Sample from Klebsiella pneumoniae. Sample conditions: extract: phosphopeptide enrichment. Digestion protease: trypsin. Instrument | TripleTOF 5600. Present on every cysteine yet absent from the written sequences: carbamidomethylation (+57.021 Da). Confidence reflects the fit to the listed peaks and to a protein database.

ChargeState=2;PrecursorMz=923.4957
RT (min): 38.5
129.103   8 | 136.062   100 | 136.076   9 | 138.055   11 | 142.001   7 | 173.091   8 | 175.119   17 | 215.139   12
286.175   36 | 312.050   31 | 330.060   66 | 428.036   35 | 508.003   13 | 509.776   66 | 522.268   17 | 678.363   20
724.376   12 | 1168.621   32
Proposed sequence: TIALVGASDKPDRPSYR (fairly high)
PTMs: none; Theoretical neutral mass: 1844.9745 Da; Error: +1.3 ppm; Backbone bonds with an ion: 7 of 16; Precursor neutral mass: 1844.977 Da; Residues whose order the peaks leave open: T1-I2, V5-D9, K10-D12, P14-Y16
Assigned peaks: 136.076 (imm. Y); 175.119 (y1); 215.139 (b2); 286.175 (b3); 509.776 (y8++); 522.268 (y4); 678.363 (y5); 724.376 (y13++); 1168.621 (b12)